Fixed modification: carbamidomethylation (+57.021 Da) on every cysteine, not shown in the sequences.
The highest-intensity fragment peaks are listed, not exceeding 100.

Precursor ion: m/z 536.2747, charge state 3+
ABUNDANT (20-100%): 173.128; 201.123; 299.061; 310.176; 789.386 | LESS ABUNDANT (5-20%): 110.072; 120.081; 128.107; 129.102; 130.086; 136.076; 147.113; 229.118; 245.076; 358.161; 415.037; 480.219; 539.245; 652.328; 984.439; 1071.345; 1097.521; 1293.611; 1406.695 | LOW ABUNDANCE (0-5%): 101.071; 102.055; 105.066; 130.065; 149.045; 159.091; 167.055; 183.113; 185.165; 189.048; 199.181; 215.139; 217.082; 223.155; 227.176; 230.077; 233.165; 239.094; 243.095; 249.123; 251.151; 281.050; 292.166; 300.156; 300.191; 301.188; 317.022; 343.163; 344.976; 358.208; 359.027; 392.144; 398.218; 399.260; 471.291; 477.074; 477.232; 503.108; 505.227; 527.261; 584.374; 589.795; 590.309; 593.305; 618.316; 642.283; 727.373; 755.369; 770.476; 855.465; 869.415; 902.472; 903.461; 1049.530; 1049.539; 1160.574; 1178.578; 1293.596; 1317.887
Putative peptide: SIIDEFLHINDYK (secure)
Modified residues: none
Elemental formula: C74H111N17O23
Calculated monoisotopic mass: 1605.8039 Da
Error: -1.0 ppm
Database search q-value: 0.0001
Taxon: Danio rerio
Observed mass: 1605.802 Da
What each peak is: Imm-E (102.055), Imm-H (110.072), Imm-F (120.081), y1-H2O (129.102), y1-NH3 (130.086), Imm-Y (136.076), y1 (147.113), a2 (173.128), b2-H2O (183.113), internal II-CO (199.181), b2 (201.123), internal DE-CO (217.082), internal LH-CO (223.155), internal II (227.176), internal ID (229.118), internal ND (230.077), internal DE (245.076), internal LH (251.151), y2-H2O (292.166), y2 (310.176), internal IND (343.163), internal IDE (358.161), internal DEF (392.144), internal FLH (398.218), internal HIND (480.219), internal IDEF (505.227), internal EFLH (527.261), y4 (539.245), y9^2 (589.795), y5 (652.328), y6 (789.386), y7 (902.472), y8 (1049.539), y9-H2O (1160.574), y9 (1178.578), y10 (1293.611), y11 (1406.695)

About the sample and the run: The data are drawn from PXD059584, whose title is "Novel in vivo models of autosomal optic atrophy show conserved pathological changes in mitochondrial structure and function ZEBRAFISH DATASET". The analysed material came from Danio rerio. Recorded for this sample: material: larval heads. Peptides were generated by digestion with trypsin. The instrument used was Q Exactive. The peak lists were processed by MaxQuant, which moves fragments of known charge to their 1+ m/z.